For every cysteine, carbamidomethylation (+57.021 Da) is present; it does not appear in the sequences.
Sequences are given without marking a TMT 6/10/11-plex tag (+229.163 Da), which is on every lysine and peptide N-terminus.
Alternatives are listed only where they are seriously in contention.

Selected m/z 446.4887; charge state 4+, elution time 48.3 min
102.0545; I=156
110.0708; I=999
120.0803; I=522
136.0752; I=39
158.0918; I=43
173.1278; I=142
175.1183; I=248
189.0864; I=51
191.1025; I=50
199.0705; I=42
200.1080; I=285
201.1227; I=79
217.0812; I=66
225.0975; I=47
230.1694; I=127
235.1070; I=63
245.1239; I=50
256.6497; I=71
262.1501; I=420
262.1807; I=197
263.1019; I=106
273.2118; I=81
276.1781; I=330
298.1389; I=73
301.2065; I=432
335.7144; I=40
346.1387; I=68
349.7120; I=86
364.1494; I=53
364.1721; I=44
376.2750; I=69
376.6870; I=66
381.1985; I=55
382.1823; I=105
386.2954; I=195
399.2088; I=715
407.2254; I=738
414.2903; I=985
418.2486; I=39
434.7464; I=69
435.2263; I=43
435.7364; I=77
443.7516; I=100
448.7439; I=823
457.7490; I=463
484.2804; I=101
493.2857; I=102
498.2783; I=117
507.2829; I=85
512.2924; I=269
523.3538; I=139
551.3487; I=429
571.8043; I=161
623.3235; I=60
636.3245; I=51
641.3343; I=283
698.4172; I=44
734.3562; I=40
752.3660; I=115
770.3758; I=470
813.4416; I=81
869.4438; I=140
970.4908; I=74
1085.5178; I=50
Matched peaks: y1 +R = 175.1183 | y2 +S = 262.1501 | y3 +H = 399.2088 | y3²⁺ = 200.1080 | y4 +I = 512.2924 | y4²⁺ = 256.6497 | y5 +E = 641.3343 | y6 +E = 770.3758 | y7 +V = 869.4438 | y7²⁺ = 435.2263 | y8 +T = 970.4908 | y9 +D = 1085.5178 | b1 +A = 301.2065 | b2 +L = 414.2903 | b3 +H = 551.3487 | b3²⁺ = 276.1781 | b4 +F = 698.4172 | b4²⁺ = 349.7120 | b5 +D = 813.4416 | b5²⁺ = 407.2254 | b6²⁺ +T = 457.7490 | b7²⁺ +V = 507.2829 | b8²⁺ +E = 571.8043 | b9²⁺ +E = 636.3245 | y1-NH3 = 158.0918 | y2-NH3 = 245.1239 | y3-H2O = 381.1985 | y3-NH3 = 382.1823 | y3-H2O²⁺ = 191.1025 | y5-H2O = 623.3235 | y6-H2O = 752.3660 | y6-H2O²⁺ = 376.6870 | b6-H2O²⁺ = 448.7439 | b7-H2O²⁺ = 498.2783 | a1 = 273.2118 | a2 = 386.2954 | a3 = 523.3538 | int(TV-CO) = 173.1278 | int(DT-CO) = 189.0864 | int(DT-H2O) = 199.0705 | int(TV) = 201.1227 | int(DT) = 217.0812 | int(HS) = 225.0975 | int(FD-CO) = 235.1070 | int(FD) = 263.1019 | int(FDT-H2O) = 346.1387 | int(FDT) = 364.1494 | immonium E = 102.0545 | immonium H = 110.0708 | immonium F = 120.0803 | intact tag = 230.1694
Putative IDs:
1) ALHFDTVEEIHSR (99%)
Mods: only the fixed ones; Calculated mass: 1781.9263 Da; Matched intensity: 92%; Protein match: Serpin domain-containing protein (SERPINB1, A0ABI7ZJH1); Position in protein: 133-145; Species: Felis catus; Precursor neutral mass: 1781.926 Da; Residues the ladder does not order: none

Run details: Sampled organism(s): Felis catus. The sample: material: kidney cortex. Cleavage enzyme: trypsin. The experiment used Orbitrap Fusion Lumos as its mass spectrometer.